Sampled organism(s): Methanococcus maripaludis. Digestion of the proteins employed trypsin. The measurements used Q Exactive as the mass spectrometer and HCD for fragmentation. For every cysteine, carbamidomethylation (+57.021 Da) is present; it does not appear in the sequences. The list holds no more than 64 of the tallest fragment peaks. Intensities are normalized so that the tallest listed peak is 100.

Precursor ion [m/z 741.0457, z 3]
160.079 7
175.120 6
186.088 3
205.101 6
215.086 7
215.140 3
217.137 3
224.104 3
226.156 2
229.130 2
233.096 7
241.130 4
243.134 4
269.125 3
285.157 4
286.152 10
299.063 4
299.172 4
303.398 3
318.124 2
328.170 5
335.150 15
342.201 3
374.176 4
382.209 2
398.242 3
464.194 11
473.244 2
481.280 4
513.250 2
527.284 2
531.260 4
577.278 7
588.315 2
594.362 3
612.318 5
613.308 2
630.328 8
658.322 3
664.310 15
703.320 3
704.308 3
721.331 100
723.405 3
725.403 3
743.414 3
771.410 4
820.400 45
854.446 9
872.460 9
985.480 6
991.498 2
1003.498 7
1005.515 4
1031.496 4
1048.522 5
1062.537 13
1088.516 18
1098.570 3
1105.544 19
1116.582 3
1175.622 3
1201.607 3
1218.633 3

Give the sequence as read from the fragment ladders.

Precursor neutral mass is 2220.115 Da (m/z 741.0457, charge state 3+).

y fragments, read from the C-terminus, starting with one water and one proton (19.018):
y1 175.120: +156.102 = R
y2 335.150: +160.030 = C(+57.02)
y3 464.194: +129.044 = E
y4 577.278: +113.084 = L/I
y5 664.310: +87.032 = S
y6 721.331: +57.021 = G
y7 820.400: +99.069 = V
y8 991.498: +171.098 = K(+43.01)
y9 1048.522: +57.024 = G
y10 1105.544: +57.022 = G
y11 1218.633: +113.089 = L/I
Subtract the last y ion from the whole peptide (MH+): 1002.49 = a gap (residues unknown)

b-ion series, N-terminus onward, starting at 1.007 (a proton):
b2 233.096: +232.089 = a gap (could be M + T, in either order)
b ion 531.260: +298.164 = a gap (residues unknown)
b ion 630.328: +99.068 = V
b ion 743.414: +113.086 = L/I
b ion 872.460: +129.046 = E
b ion 1003.498: +131.038 = M
b ion 1116.582: +113.084 = L/I

Putting the steps together: [gap 232.089][gap 298.164]VLEMLGGK(+43.01)VGSLECR. This is not a full sequence. I and L are not distinguished.

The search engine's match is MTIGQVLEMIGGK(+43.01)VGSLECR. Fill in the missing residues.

The gap of 232.089 is MT, calculated 232.088.
The gap of 298.164 is IGQ, calculated 298.164.
Whole peptide: calculated 2220.106 Da, measured 2220.115.

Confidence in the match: high, 90%
What each peak is: 721.331 = y6; 820.400 = y7; 1105.544 = y10; 1088.516 = y10-NH3; 664.310 = y5; 335.150 = y2; 464.194 = y3; 286.152 = int GGK(+43.01); 854.446 = b8-H2O; 872.460 = b8; 630.328 = b6; 577.278 = y4; 233.096 = b2; 1003.498 = b9; 215.086 = b2-H2O; 985.480 = b9-H2O; 175.120 = y1; 205.101 = a2; 328.170 = b3-H2O; 1048.522 = y9; 612.318 = b6-H2O; 243.134 = int LE; 299.172 = int IGQ; 374.176 = int LEM; 285.157 = int GQV; 1031.496 = y9-NH3; 531.260 = b5; 703.320 = y6-H2O; 1218.633 = y11; 1201.607 = y11-NH3; 743.414 = b7; 725.403 = b7-H2O; 215.140 = int TI; 398.242 = int IGQV; 1116.582 = b10; 342.201 = int VLE; 704.308 = y6-NH3; 186.088 = int GQ; 1098.570 = b10-H2O; 229.130 = int GK(+43.01); 318.124 = y2-NH3; 513.250 = b5-H2O; 613.308 = b6-NH3; 473.244 = int VLEM; 991.498 = y8